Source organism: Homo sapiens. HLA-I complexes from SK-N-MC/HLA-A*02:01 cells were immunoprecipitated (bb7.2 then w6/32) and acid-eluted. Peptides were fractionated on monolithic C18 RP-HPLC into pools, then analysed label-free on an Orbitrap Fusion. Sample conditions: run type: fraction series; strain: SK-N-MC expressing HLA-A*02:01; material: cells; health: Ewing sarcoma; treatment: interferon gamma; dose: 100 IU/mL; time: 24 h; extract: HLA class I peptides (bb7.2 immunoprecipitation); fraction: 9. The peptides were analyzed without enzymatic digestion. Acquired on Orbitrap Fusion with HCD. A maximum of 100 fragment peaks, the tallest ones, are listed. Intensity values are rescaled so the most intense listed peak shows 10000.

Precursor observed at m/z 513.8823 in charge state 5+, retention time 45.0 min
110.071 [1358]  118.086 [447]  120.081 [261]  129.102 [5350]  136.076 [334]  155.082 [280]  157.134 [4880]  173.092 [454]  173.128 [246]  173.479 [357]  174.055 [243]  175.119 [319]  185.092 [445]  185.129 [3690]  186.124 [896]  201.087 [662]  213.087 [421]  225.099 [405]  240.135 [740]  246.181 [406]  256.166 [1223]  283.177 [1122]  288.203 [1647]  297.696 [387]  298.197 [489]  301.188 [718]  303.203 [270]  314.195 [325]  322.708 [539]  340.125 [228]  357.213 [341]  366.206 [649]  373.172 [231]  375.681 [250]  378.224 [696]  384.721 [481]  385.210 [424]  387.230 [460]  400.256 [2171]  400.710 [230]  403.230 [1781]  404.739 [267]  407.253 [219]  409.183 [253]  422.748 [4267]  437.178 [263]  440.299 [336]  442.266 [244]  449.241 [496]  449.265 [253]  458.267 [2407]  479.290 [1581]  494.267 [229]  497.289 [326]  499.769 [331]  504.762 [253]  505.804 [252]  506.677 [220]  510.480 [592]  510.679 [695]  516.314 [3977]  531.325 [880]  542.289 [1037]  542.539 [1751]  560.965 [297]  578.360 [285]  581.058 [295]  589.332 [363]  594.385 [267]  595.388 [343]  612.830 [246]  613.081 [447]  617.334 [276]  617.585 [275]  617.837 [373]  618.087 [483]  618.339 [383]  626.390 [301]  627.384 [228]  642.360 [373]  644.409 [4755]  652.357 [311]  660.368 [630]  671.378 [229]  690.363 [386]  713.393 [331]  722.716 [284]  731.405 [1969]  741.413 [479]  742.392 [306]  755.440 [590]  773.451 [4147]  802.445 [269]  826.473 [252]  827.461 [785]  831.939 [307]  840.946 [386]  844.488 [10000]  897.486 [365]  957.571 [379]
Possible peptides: {"PDSHQGKLVFNRTVTLKEDPGKV": 0.90}
Modifications: none; Calculated mass: 2564.3711 Da; Error: +1.6 ppm; Explained intensity: 11%; Cleavages seen: 11 of 22; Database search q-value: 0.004; Precursor neutral mass: 2564.375 Da; Residues whose order the peaks leave open: P1-D2, S3-H4, Q5-K7, L8-V9, F10-R12, T13-T15, K17-D19
Fragment matches: y_4 400.256; Imm-H 110.071; precursor-NH3⁵⁺ iso1 510.679; precursor-NH3⁵⁺ 510.480; y_1 118.086; a_2 185.092; b_2 213.087; y_2 246.181; b_12²⁺ 690.363; b_15²⁺ 840.946; b_16²⁺ 897.486; b_15-H2O²⁺ 831.939; b_15³⁺ 560.965; b_19³⁺ 722.716; y_3 303.203; y_14²⁺ 802.445; b_4 437.178; Imm-F 120.081; a_4 409.183; b_7²⁺ 375.681